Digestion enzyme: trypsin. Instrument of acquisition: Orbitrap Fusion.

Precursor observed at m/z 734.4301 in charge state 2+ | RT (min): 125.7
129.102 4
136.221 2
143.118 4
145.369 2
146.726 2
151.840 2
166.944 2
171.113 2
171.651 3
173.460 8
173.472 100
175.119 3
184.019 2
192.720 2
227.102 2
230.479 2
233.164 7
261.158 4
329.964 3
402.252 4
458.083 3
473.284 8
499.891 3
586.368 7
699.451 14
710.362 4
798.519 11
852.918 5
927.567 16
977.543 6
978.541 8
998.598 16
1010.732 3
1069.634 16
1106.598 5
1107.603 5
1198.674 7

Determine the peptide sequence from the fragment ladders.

From precursor m/z 734.4301 and charge 2+, the neutral mass comes to 1466.846 Da.

y ladder from the C-terminus, baseline water + proton = 19.018:
y1 175.119: +156.101 = R
y3 402.252: +227.133 = tentatively A + R, or L/I + N, or Q + V, order unknown
y4 473.284: +71.032 = A
y5 586.368: +113.084 = L/I
y6 699.451: +113.083 = L/I
y7 798.519: +99.068 = V
y8 927.567: +129.048 = E
y9 998.598: +71.031 = A
y10 1069.634: +71.036 = A
y11 1198.674: +129.040 = E
Mass difference, last y ion to MH+: 269.18 = tentatively L/I + R, order unknown

Sequence with mass gaps: [269.18 Da]EAAEVLLA[227.133 Da]R. L = Leu or Ile.

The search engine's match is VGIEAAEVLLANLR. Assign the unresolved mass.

VGI accounts for the 269.18 gap (calc. 269.174).
NL accounts for the 227.133 gap (calc. 227.127).
Total: 1466.846 Da calculated, 1466.846 Da from the precursor.

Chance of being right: 0.99
Assignments: 129.102 a2 | 175.119 y1 | 402.252 y3 | 473.284 y4 | 586.368 y5 | 699.451 y6 | 798.519 y7 | 927.567 y8 | 998.598 y9 | 1069.634 y10 | 1198.674 y11